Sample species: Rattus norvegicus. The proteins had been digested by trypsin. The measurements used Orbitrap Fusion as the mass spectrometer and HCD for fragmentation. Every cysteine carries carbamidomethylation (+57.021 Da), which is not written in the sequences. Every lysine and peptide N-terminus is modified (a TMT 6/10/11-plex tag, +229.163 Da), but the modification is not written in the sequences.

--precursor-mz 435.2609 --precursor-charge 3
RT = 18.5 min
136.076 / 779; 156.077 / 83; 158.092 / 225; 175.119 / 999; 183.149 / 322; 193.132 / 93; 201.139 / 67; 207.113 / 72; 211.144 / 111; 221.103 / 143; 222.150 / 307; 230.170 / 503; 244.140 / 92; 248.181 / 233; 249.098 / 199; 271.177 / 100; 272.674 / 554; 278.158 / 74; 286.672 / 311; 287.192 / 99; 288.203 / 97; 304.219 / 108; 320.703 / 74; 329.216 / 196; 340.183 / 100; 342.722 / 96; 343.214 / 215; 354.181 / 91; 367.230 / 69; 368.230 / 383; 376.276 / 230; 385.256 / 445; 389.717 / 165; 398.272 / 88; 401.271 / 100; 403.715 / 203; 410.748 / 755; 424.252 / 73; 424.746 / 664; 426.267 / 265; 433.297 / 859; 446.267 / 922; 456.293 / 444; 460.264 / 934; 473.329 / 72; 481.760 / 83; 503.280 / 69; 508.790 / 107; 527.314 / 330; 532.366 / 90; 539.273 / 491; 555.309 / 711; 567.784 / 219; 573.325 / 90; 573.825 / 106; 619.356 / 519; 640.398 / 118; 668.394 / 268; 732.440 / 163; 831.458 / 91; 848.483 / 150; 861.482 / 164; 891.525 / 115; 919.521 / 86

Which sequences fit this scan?
- GREIYAPIR | 99%

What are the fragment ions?
175.119 y1, 288.203 y2, 385.256 y3, 193.132 y3 2+, 456.293 y4, 619.356 y5, 732.440 y6, 861.482 y7, 287.192 b1, 222.150 b2 2+, 286.672 b3 2+, 343.214 b4 2+, 848.483 b5, 424.746 b5 2+, 919.521 b6, 460.264 b6 2+, 508.790 b7 2+, 158.092 y1-NH3, 271.177 y2-NH3, 368.230 y3-NH3, 426.267 b2-NH3, 555.309 b3-NH3, 278.158 b3-NH3 2+, 668.394 b4-NH3, 831.458 b5-NH3, 891.525 a6, 183.149 internal PI-CO, 211.144 internal PI, 136.076 immonium Y, 230.170 tag ion

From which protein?
Inactive hydroxysteroid dehydrogenase-like protein 1 (Hsdl1, Q4V8B7), residues 129 to 137.

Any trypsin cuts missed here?
1: after R2.

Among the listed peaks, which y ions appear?
y1, y2, y3, y4, y5, y6 and y7.